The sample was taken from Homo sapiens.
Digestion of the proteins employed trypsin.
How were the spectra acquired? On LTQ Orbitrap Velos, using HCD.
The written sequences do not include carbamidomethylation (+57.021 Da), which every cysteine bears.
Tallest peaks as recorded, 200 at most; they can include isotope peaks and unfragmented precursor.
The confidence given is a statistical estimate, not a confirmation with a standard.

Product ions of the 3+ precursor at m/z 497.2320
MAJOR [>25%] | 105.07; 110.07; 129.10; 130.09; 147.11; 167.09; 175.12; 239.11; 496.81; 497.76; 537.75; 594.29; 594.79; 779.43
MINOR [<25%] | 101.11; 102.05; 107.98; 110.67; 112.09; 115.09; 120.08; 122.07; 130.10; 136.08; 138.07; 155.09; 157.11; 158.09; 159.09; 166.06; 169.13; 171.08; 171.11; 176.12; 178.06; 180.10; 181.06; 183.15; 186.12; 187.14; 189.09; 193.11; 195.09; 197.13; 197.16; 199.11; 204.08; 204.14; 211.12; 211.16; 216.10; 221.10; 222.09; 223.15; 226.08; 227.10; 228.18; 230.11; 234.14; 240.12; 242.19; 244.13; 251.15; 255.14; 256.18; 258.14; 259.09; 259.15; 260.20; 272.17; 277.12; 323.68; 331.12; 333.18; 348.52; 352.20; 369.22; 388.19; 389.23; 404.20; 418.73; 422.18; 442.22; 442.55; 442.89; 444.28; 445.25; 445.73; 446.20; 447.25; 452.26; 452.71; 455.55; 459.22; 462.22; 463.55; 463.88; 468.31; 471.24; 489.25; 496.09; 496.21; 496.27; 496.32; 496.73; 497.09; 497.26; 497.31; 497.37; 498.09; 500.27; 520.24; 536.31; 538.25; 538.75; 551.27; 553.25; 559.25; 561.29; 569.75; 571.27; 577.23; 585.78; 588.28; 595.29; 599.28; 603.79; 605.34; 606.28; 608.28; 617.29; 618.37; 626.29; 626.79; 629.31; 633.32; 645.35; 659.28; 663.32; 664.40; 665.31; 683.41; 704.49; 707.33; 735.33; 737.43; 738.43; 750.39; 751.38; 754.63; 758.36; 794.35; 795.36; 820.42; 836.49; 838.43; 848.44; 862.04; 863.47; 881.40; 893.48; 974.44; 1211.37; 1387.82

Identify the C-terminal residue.
Arginine [R].

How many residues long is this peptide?
11 amino acid residues.

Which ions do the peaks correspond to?
175.12 -> y1; 259.15 -> y3++; 323.68 -> y4++; 388.19 -> y5++; 569.75 -> y8++; 626.29 -> y9++; 463.55 -> y10+++; 239.11 -> b2; 352.20 -> b3; 157.11 -> y1-H2O; 158.09 -> y1-NH3; 500.27 -> y3-NH3; 974.44 -> y7-NH3; 537.75 -> y8-CH4SO++; 594.29 -> y9-CH4SO++; 617.29 -> y9-H2O++; 221.10 -> b2-H2O; 211.12 -> a2; 102.05 -> imm E; 110.07 -> imm H; 112.09 -> imm R-NH3; 159.09 -> imm W; 176.12 -> y1 iso1; 240.12 -> b2 iso1; 463.88 -> y10+++ iso1; 538.25 -> y8-CH4SO++ iso1; 594.79 -> y9-CH4SO++ iso1; 595.29 -> y9-CH4SO++ iso2; 626.79 -> y9++ iso1

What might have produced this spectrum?
THLM[Oxidation]SEEEWRR
Reliability: confident, 99%
Other candidates: none found